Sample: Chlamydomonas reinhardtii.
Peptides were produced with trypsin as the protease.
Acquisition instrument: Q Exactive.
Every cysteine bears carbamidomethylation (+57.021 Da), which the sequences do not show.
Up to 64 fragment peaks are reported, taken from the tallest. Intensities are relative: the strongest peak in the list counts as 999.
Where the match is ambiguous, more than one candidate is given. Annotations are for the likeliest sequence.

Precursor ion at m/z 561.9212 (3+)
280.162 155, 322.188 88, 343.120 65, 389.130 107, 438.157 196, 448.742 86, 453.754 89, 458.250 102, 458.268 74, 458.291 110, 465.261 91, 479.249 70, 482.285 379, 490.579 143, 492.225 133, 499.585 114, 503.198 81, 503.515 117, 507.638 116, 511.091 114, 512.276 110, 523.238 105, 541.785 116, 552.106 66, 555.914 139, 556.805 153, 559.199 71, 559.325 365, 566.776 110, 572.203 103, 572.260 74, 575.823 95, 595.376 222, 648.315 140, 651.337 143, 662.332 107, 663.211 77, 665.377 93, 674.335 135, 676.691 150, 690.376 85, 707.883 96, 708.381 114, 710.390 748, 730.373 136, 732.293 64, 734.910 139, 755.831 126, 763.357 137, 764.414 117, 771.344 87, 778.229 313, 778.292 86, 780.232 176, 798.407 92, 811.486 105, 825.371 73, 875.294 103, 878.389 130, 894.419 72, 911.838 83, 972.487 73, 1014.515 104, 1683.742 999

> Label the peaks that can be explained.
{"322.188": "int LAH", "389.130": "b3", "453.754": "y8 2+", "465.261": "y4-NH3", "482.285": "y4", "555.914": "prec-H2O 3+", "595.376": "y5", "648.315": "y11 2+", "663.211": "b5", "710.390": "y6", "778.229": "b6", "875.294": "b7", "1683.742": "prec"}

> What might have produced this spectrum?
CPMCNDPVDLAHVR
ID confidence: 0.99

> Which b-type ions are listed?
b3, b5, b6 and b7.

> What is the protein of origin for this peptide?
Intraflagellar transport protein 144 (IFT144, A9XPA7), residues 1329 to 1342.